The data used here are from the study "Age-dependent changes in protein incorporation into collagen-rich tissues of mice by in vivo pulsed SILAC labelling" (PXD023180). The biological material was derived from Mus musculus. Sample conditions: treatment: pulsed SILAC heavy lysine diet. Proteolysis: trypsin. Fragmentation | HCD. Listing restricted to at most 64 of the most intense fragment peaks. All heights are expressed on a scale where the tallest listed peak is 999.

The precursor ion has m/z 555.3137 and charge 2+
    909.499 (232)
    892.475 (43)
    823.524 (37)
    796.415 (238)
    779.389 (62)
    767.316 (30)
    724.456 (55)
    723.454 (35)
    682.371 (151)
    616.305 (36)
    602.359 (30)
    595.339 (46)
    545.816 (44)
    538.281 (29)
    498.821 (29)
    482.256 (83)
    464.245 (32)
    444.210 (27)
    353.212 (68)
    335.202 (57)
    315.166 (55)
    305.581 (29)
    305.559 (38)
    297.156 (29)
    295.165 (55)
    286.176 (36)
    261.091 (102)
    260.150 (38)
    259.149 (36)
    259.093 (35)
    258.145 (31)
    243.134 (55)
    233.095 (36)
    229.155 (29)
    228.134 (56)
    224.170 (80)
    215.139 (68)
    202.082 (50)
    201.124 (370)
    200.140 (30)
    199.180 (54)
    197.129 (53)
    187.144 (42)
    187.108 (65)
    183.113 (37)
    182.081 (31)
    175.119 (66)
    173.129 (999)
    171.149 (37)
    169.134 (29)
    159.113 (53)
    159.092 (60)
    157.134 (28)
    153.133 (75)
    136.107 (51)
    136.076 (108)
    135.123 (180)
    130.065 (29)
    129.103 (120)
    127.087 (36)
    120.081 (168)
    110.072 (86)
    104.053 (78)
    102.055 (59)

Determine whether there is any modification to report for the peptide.
Yes (a heavy SILAC label on K10).

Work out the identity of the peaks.
102.055: Imm-E, 135.123: y_1-H2O, 136.107: y_1-NH3, 153.133: y_1, 173.129: a_2, 183.113: b_2-H2O, 200.140: internal-LN-CO, 201.124: b_2, 202.082: internal-NS, 215.139: internal-LE-CO, 224.170: y_2, 228.134: internal-LN, 243.134: internal-LE, 259.093: internal-EE, 297.156: internal-LNS-H2O, 315.166: internal-LNS, 335.202: y_3-H2O, 353.212: y_3, 444.210: internal-NSLE, 464.245: y_4-H2O, 482.256: y_4, 595.339: y_5, 682.371: y_6, 779.389: y_7-NH3, 796.415: y_7, 892.475: y_8-NH3, 909.499: y_8

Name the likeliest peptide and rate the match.
SLLNSLEEAK[+6.0201] (very strong)

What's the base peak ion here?
Ion a_2 is the peak at m/z 173.129: the first 2 residues (SL), charge 1+, minus CO.

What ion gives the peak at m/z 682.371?
m/z 682.371 represents y_6, namely the last 6 residues (SLEEAK), charge 1+.